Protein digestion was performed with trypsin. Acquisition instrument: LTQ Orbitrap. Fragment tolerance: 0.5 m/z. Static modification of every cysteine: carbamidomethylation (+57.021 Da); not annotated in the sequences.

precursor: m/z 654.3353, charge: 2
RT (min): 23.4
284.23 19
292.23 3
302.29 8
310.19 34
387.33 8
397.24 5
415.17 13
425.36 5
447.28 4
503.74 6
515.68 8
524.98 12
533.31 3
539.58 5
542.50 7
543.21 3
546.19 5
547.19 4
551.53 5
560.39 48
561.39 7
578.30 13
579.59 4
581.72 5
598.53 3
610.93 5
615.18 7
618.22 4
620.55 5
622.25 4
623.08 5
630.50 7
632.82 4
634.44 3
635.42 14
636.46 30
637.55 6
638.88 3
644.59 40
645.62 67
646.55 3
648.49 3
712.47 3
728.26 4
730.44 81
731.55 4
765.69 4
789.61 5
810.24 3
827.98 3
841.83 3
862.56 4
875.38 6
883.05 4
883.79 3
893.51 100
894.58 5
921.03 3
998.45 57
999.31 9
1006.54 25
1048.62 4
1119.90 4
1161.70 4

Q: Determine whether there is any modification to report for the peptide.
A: No, nothing to report.

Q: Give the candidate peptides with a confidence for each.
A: STLIYPAHDYK (secure)

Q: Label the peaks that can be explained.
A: 893.51 is y7, 730.44 is y6, 645.62 is precursor-H2O++, 998.45 is b9, 560.39 is y9++ or b5-H2O, 310.19 is y2, 1006.54 is y8, 284.23 is b3-H2O, 578.30 is b5, 415.17 is b4, 999.31 is b9 M+1, 302.29 is b3, 387.33 is a4, 875.38 is y7-H2O, 894.58 is y7 M+1, 397.24 is b4-H2O, 425.36 is y3, 731.55 is y6 M+1, 1161.70 is b10, 292.23 is y2-H2O, 712.47 is y6-H2O